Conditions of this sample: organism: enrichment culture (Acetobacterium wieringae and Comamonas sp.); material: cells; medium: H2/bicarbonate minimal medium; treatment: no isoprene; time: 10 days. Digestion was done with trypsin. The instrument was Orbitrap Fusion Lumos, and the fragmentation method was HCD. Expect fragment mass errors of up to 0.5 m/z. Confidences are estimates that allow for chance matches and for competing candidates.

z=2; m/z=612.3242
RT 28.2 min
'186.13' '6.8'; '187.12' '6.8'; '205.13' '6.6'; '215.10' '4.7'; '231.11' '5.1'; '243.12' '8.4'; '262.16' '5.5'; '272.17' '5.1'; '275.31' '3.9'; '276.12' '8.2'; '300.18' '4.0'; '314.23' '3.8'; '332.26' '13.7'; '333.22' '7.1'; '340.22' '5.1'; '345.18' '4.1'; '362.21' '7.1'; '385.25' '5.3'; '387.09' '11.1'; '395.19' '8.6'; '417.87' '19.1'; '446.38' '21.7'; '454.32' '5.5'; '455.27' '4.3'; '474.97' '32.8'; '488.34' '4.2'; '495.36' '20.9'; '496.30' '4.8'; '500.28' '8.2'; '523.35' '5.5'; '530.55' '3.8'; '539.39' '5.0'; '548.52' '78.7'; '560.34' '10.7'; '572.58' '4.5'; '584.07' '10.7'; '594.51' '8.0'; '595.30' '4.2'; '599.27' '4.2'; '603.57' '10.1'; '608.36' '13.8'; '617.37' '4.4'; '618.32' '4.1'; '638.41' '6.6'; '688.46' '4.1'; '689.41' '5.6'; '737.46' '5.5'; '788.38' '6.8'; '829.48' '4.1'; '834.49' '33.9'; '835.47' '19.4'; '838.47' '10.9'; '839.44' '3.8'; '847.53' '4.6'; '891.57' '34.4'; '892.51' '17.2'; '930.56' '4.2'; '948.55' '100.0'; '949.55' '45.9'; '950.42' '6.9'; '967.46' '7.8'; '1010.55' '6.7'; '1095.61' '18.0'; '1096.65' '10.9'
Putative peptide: GAFGGPELYGKK
Probability: 0.99
Chemical formula: C57H86N14O16
Precursor mass error: -0.6 ppm
Intensity explained: 62%
Interpreted peaks:
m/z 275.31: y2
m/z 332.26: y3
m/z 495.36: y4
m/z 608.36: y5
m/z 737.46: y6
m/z 834.49: y7
m/z 417.87: y7 2+
m/z 891.57: y8
m/z 446.38: y8 2+
m/z 948.55: y9
m/z 474.97: y9 2+
m/z 1095.61: y10
m/z 548.52: y10 2+
m/z 584.07: y11 2+
m/z 276.12: b3
m/z 333.22: b4
m/z 314.23: y3-H2O
m/z 930.56: y9-H2O
m/z 362.21: a5
m/z 603.57: precursor-H2O 2+
m/z 496.30: y4 isotope
m/z 835.47: y7 isotope
m/z 1096.65: y10 isotope